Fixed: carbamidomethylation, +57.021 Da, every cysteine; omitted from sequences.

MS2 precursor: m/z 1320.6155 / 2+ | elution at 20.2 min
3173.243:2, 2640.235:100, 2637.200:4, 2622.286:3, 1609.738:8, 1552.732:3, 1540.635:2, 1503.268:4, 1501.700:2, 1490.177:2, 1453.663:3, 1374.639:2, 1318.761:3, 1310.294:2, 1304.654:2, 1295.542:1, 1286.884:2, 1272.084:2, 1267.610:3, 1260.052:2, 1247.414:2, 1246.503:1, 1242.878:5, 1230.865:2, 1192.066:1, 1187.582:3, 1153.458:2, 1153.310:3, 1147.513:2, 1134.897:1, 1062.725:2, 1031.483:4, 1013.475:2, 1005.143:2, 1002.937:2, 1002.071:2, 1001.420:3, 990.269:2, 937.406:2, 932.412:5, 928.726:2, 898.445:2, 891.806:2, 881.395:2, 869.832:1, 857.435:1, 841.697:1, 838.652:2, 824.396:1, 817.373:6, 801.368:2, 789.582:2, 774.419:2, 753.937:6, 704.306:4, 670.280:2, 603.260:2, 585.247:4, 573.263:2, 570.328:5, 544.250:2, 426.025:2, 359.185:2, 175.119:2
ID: TGTDEVTIDVGVDAN[Deamidated]GGTYGFGPAAVR
How sure: 70%
Precursor neutral mass: 2639.216 Da
Annotated peaks: precursor at 2640.235 | y17 at 1609.738 | y6 at 570.328 | b9 at 932.412 | b7 at 704.306 | b6-H2O at 585.247 | b10 at 1031.483 | y13 at 1267.610 | y15 at 1453.663 | y16 at 1552.732 | b12 at 1187.582 | b10-H2O at 1013.475 | y8 at 774.419 | b6 at 603.260 | y1 at 175.119

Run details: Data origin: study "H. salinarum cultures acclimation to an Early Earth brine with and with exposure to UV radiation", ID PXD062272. Sample source (organism): Halobacterium salinarum NRC-1. Digestion was done with trypsin. Tandem mass spectra were obtained on maXis.